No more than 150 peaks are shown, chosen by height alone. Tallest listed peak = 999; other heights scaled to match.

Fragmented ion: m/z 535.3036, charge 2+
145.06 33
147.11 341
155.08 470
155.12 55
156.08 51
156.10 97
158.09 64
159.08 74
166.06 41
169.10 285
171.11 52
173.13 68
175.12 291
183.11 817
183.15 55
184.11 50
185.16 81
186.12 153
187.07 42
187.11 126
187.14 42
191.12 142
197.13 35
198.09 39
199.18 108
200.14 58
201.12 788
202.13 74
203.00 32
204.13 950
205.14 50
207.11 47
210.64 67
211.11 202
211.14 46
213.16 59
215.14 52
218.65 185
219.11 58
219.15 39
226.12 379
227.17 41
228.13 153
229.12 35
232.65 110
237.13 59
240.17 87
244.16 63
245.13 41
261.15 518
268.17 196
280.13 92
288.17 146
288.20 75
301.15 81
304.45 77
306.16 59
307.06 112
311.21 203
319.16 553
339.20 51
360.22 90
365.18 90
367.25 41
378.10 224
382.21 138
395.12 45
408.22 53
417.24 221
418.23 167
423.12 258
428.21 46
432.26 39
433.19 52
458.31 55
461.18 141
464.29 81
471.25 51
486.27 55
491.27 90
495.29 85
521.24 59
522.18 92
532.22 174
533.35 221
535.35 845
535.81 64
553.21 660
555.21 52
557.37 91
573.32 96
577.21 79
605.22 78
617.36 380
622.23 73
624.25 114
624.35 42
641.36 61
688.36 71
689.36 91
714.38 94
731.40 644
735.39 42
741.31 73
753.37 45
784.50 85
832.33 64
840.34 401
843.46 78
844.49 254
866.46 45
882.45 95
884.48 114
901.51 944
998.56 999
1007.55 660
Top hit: APGLNLSGVGGK [0.99]
Modified residues: none
Monoisotopic mass: 1068.5928 Da
Share of listed intensity explained: 38%
Cleavages seen: 10 of 11
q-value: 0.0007
Protein: Neuroblast differentiation-associated protein AHNAK (AHNAK, Q09666)
Location: 5326-5337
Neutral mass: 1068.593 Da
Peptide ends: one end was not made by the enzyme
Fragment matches:
147.11  y(1)
204.13  y(2)
261.15  y(3)
360.22  y(4)
417.24  y(5)
617.36  y(7)
731.40  y(8)
844.49  y(9)
901.51  y(10)
998.56  y(11)
169.10  b(2)
226.12  b(3)
339.20  b(4)
186.12  y(2)-H2O
187.11  y(2)-NH3
486.27  y(6)-H2O
714.38  y(8)-NH3
884.48  y(10)-NH3
491.27  y(11)-NH3++
311.21  a(4)
268.17  int(PGL)
301.15  int(SGVG)
382.21  int(PGLN)
495.29  int(PGLNL)
205.14  y(2) isotope

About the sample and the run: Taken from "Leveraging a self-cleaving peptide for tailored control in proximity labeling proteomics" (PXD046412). Origin (species): Homo sapiens. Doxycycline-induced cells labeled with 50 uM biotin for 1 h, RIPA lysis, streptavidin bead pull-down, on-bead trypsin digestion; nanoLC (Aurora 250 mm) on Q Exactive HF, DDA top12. Conditions of this sample: material: cells; extract: streptavidin pull-down of biotinylated proteins. The peptides result from digestion with trypsin. Tandem mass spectra were obtained on Q Exactive HF. Charge deconvolution was applied to those fragments whose charge was readable.